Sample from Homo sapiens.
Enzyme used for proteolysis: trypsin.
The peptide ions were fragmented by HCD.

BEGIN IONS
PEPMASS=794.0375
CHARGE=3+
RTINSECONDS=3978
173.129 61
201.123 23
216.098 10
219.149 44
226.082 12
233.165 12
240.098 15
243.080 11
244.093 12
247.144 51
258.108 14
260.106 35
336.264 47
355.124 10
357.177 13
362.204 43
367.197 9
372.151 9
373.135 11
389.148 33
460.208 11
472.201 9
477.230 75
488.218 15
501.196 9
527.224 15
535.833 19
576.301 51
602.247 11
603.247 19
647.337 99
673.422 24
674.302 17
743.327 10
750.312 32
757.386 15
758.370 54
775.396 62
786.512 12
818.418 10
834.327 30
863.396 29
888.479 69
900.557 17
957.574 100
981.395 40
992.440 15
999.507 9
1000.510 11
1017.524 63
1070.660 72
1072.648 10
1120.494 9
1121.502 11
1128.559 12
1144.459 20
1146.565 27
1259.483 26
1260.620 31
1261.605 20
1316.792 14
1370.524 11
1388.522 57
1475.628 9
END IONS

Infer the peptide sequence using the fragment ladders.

Neutral precursor mass: 2379.091 Da, from m/z 794.0375 at charge 3+.

In the y series, reading runs from the C-terminus and begins at water plus a proton (19.018):
y 362.204: +343.186 = a stretch that the mass alone does not identify
y 477.230: +115.026 = D
y 576.301: +99.071 = V
y 647.337: +71.036 = A
y 775.396: +128.059 = Q
y 888.479: +113.083 = L/I
y 1017.524: +129.045 = E
y 1146.565: +129.041 = E
y 1260.620: +114.055 = N
From the final y ion to the whole peptide (MH+): 1119.48 = a stretch that the mass alone does not identify

With a proton (1.007) as the starting point, the b ladder from the N-terminus reads:
b2 260.106: +259.099 = a mass that would fit C(+57.02) + V, or M + Q
b3 389.148: +129.042 = E
b4 488.218: +99.070 = V
b5 603.247: +115.029 = D
b6 750.312: +147.065 = F
b7 863.396: +113.084 = L/I
b8 992.440: +129.044 = E
b9 1120.494: +128.054 = Q

Partial sequence: <gap 259.099>EVDFLEQNEELQAVD<gap 343.186>. I and L are not distinguished.

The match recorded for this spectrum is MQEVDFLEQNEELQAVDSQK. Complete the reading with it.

MQ accounts for the 259.099 gap (calc. 259.099).
SQK accounts for the 343.186 gap (calc. 343.186).
Whole peptide: calculated 2379.090 Da, measured 2379.091.

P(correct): 0.99
Fragment ions:
- 647.34: y6
- 477.23: y4
- 888.48: y8
- 1017.52: y9
- 775.40: y7
- 758.37: y7-17
- 576.30: y5
- 362.20: y3
- 260.11: b2
- 389.15: b3
- 750.31: b6
- 1260.62: y11
- 863.40: b7
- 1146.57: y10
- 603.25: b5
- 757.39: y7-18
- 240.10: int. QE-18
- 992.44: b8
- 488.22: b4
- 258.11: int. QE
- 357.18: int. QEV
- 244.09: int. NE
- 226.08: int. NE-18
- 1128.56: y10-18
- 373.14: int. NEE
- 1000.51: y9-18 13C
- 243.08: b2-17
- 460.21: y4-17
- 1121.50: b9 13C
- 355.12: int. NEE-18
- 216.10: int. SQ
- 1120.49: b9
- 501.20: int. EQNE
- 372.15: int. EQN
- 472.20: int. QEVD
- 999.51: y9-18